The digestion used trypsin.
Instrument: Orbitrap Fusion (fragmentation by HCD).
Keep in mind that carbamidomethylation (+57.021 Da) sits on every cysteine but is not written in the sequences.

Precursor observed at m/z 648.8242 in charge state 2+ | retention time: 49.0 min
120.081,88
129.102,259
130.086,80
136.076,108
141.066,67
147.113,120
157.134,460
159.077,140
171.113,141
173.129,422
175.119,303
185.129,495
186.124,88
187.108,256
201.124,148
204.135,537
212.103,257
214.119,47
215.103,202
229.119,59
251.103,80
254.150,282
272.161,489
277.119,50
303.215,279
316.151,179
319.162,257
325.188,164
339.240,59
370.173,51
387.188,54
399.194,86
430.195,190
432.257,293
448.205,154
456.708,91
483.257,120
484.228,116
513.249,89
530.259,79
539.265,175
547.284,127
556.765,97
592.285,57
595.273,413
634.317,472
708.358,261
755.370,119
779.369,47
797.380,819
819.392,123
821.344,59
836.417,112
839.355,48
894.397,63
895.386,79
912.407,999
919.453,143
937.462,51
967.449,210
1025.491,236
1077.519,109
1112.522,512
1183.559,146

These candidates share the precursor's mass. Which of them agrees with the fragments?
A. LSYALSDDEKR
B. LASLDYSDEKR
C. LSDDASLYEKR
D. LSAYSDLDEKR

Option: B; peptide: LASLDYSDEKR.

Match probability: 99%
Fragment annotation: 175.119: y1; 303.215: y2; 432.257: y3; 547.284: y4; 634.317: y5; 797.380: y6; 399.194: y6²⁺; 912.407: y7; 456.708: y7²⁺; 1025.491: y8; 513.249: y8²⁺; 1112.522: y9; 556.765: y9²⁺; 1183.559: y10; 592.285: y10²⁺; 185.129: b2; 272.161: b3; 530.259: y4-NH3; 779.369: y6-H2O; 894.397: y7-H2O; 895.386: y7-NH3; 254.150: b3-H2O; 157.134: a2; 141.066: internal-AS-H2O; 159.077: internal-AS; 173.129: internal-SL-CO; 201.124: internal-SL; 229.119: internal-LD; 251.103: internal-YS; 316.151: internal-SLD; 387.188: internal-ASLD; 136.076: immonium Y